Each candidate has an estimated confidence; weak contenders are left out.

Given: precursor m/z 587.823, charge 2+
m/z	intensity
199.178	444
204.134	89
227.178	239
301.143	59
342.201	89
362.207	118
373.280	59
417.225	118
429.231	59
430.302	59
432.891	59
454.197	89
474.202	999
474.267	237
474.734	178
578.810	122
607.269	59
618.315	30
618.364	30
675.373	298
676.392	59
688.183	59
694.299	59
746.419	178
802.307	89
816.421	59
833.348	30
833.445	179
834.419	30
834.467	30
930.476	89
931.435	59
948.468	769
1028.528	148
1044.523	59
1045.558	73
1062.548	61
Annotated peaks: 199.18 (a2), 204.13 (y2), 227.18 (b2), 342.20 (b3), 362.21 (y4), 417.23 (y9 2+), 429.23 (b4), 474.73 (y10 2+), 578.81 (parent-H2O 2+), 618.36 (y6), 675.37 (y7), 746.42 (y8), 816.42 (y9-NH3), 833.45 (y9), 930.48 (y10-H2O), 931.44 (y10-NH3), 948.47 (y10), 1028.53 (b11), 1044.52 (y11-NH3)
Best match: ILDSAGQKGTGK
Match confidence: 0.99
Formula: C49H87N15O18; Intensity explained: 61%; Cleavages seen: 8 of 11; Order not shown by the fragments: Q7-K8, G9-T10

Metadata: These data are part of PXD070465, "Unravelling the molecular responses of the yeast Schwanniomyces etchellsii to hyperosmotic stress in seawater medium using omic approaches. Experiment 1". Sample conditions: organism: Schwanniomyces etchellsii; strain: CECT 11406; material: yeast cells. Cleavage enzyme: trypsin. Acquired on TripleTOF 6600+.